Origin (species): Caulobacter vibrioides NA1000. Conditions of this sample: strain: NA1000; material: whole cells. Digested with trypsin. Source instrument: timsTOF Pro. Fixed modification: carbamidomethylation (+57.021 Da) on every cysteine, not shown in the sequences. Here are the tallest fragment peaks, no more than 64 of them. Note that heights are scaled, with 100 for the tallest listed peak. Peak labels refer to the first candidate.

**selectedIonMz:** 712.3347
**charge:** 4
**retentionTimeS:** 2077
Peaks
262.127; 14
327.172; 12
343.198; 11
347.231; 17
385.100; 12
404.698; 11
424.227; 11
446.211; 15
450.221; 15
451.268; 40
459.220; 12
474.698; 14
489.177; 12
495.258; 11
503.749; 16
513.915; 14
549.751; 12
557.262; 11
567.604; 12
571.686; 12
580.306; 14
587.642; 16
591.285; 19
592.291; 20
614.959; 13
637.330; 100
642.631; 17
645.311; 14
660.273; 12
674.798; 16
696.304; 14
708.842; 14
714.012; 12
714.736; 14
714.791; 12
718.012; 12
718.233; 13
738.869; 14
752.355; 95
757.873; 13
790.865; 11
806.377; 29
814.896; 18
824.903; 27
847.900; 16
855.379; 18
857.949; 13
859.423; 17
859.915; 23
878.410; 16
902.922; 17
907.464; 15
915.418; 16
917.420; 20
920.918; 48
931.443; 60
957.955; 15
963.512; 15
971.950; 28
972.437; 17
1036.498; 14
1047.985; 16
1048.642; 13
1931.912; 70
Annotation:
451.268 → y3
580.306 → y4
637.330 → y5
752.355 → y6
915.418 → y7
920.918 → y15++
591.285 → b6
806.377 → b8
503.749 → b10++
1931.912 → b18
1047.985 → b19++
957.955 → b18-NH3++
ID: DVPHAASQVTPDREIDEAYDGELYR
Conf.: probable
Elemental formula: C122H184N34O45; Calculated mass: 2845.3155 Da; Bonds covered: 8 of 24; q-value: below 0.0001; Species: Caulobacter vibrioides; Neutral mass: 2845.310 Da; Order not shown by the fragments: D1-A6, S7-Q8, V9-T10, P11-A18, L23-R25